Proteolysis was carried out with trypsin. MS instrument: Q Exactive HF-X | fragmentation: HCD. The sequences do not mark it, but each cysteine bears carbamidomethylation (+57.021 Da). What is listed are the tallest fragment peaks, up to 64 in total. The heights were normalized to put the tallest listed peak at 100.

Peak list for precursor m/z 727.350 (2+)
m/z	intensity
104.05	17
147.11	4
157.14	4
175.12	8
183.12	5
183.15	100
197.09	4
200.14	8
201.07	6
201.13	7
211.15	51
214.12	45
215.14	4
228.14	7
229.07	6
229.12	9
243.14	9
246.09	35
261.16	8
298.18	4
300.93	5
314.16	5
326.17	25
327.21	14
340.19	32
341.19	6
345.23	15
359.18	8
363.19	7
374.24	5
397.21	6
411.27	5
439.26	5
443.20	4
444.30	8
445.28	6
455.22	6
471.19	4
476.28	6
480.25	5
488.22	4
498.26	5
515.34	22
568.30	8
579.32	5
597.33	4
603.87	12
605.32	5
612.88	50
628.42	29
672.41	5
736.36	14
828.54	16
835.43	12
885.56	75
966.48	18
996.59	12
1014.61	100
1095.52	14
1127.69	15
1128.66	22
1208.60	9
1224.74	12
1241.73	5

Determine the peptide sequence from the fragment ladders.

The precursor, m/z 727.350 with charge state 2+, has neutral mass 1452.685 Da.

y ladder as read from the C-terminus, with water plus a proton (19.018) as the base:
y1 147.11: +128.09 = K
y3 363.19: +216.08 = a gap, perhaps D + T, or E + S
y4 476.28: +113.09 = L/I
y5 605.32: +129.04 = E
y6 736.36: +131.04 = M
y7 835.43: +99.07 = V
y8 966.48: +131.05 = M
y9 1095.52: +129.04 = E
y10 1208.60: +113.08 = L/I
Remainder from the last y ion to MH+: 245.09 = a gap, perhaps M + N

b ladder from the N-terminus, baseline proton = 1.007:
b2 246.09: +245.08 = a gap, perhaps M + N
b3 359.18: +113.09 = L/I
b4 488.22: +129.04 = E

What the steps support is <245.08>LEMVMEL<216.08>K; they leave the rest open. L stands for leucine or isoleucine, which have the same mass.

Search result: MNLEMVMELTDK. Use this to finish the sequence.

245.08 = MN (calculated 245.083)
216.08 = TD (calculated 216.075)
The whole peptide comes to 1452.666 Da, against 1452.685 measured.

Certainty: very strong
Peak assignments: 147.11 y1, 363.19 y3, 476.28 y4, 605.32 y5, 736.36 y6, 835.43 y7, 966.48 y8, 1095.52 y9, 1208.60 y10, 246.09 b2, 359.18 b3, 488.22 b4, 229.07 b2-NH3, 471.19 b4-NH3, 104.05 imm(M)
Likely co-fragmented peptide: LDPIEGTVIAVGLR (2+, m/z 726.93): 175.12 y1, 229.12 b2, 326.17 b3, 345.23 y3, 439.26 b4, 444.30 y4, 515.34 y5, 568.30 b5, 628.42 y6, 828.54 y8, 885.56 y9, 1014.61 y10, 1127.69 y11, 1224.74 y12